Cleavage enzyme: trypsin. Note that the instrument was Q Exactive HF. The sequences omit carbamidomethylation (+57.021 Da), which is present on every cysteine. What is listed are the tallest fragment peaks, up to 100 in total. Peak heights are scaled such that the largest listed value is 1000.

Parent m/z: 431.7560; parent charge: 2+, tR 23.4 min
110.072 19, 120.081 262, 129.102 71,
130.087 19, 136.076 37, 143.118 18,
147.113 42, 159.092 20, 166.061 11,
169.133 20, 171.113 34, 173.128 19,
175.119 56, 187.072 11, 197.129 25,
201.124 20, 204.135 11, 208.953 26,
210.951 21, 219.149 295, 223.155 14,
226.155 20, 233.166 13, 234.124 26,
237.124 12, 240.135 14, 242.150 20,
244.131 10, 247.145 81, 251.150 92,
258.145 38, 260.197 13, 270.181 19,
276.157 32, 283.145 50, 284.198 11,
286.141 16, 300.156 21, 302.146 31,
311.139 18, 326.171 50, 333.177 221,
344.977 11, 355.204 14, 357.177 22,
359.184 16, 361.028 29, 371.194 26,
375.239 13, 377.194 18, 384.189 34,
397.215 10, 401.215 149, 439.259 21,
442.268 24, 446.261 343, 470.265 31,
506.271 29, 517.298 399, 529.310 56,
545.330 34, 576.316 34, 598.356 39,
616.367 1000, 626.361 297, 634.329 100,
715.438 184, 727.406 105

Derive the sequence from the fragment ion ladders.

Taking the precursor at m/z 431.7560 with its charge of 2+, we get a neutral mass of 861.497 Da.

Take water plus a proton (19.018) as the start and read the y series from the C-terminus:
y1 147.113: +128.095 = K
y2 276.157: +129.044 = E
y3 333.177: +57.020 = G
y4 446.261: +113.084 = L/I
y5 517.298: +71.037 = A
y6 616.367: +99.069 = V
y7 715.438: +99.071 = V
Mass difference, last y ion to MH+: 147.07 = F

The peptide matched here is FVVALGEK; its mass is calculated as 861.496 Da. Note that the steps do not separate L from I.

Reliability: 99%
Labelled peaks:
| m/z | ion |
|---|---|
| 120.081 | imm(F) |
| 129.102 | y1-H2O+ |
| 130.087 | y1-NH3+ |
| 143.118 | int VA-CO |
| 147.113 | y1+ |
| 171.113 | int VA |
| 187.072 | int GE |
| 219.149 | a2+ |
| 242.150 | int ALG |
| 247.145 | b2+ |
| 258.145 | y2-H2O+ |
| 270.181 | int VVA |
| 276.157 | y2+ |
| 284.198 | int VAL |
| 300.156 | int LGE |
| 333.177 | y3+ |
| 371.194 | int ALGE |
| 446.261 | y4+ |
| 517.298 | y5+ |
| 598.356 | y6-H2O+ |
| 616.367 | y6+ |
| 715.438 | y7+ |